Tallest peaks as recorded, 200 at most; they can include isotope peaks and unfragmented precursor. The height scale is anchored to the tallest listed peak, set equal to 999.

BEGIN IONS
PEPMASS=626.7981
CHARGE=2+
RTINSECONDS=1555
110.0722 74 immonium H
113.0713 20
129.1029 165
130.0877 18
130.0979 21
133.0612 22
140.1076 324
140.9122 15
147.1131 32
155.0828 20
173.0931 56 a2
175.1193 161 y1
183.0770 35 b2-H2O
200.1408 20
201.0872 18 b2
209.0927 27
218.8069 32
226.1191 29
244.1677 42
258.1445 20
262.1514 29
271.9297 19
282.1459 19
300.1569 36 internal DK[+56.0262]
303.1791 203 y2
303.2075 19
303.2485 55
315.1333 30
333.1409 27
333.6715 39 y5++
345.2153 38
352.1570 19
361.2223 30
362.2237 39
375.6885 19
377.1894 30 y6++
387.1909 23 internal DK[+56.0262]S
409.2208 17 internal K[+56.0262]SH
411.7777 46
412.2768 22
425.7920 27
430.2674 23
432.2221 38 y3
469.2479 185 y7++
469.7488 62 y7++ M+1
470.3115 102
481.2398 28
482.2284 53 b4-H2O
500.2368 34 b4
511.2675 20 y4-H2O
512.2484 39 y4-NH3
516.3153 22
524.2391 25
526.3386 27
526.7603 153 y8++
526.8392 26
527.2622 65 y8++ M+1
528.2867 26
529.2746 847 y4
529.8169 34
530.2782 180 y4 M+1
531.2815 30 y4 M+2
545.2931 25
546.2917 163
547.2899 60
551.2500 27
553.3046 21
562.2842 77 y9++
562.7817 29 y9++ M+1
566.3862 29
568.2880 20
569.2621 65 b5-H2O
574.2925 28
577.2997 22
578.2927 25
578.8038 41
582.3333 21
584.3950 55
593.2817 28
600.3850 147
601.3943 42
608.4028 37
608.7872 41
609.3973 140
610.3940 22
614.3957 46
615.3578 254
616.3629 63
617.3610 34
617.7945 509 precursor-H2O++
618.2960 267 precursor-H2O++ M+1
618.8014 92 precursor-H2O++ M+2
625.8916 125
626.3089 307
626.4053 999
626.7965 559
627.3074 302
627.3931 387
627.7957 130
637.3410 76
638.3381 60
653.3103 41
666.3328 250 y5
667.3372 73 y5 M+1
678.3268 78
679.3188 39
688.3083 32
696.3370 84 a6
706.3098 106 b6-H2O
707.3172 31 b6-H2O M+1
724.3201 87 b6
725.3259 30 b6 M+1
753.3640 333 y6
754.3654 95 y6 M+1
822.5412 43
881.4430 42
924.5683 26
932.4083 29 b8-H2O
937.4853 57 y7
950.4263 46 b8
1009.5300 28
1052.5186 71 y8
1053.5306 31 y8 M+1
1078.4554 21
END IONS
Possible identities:
1. EADK[+56.0262]SHPEQR | strong, 90%
Modified residues: propionylation on K4
Chemical formula: C51H81N17O20
Calculated monoisotopic mass: 1251.5844 Da
Precursor error: -2.2 ppm
Bond coverage: 9 of 9
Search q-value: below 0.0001
Source protein: Na(+)/H(+) exchange regulatory cofactor NHE-RF1 (NHERF1, O14745)
Species: Homo sapiens
Order taken from the database: none

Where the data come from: The sample was obtained from Homo sapiens. Digestion: trypsin. Fragmentation by HCD; spectra measured on Q Exactive HF.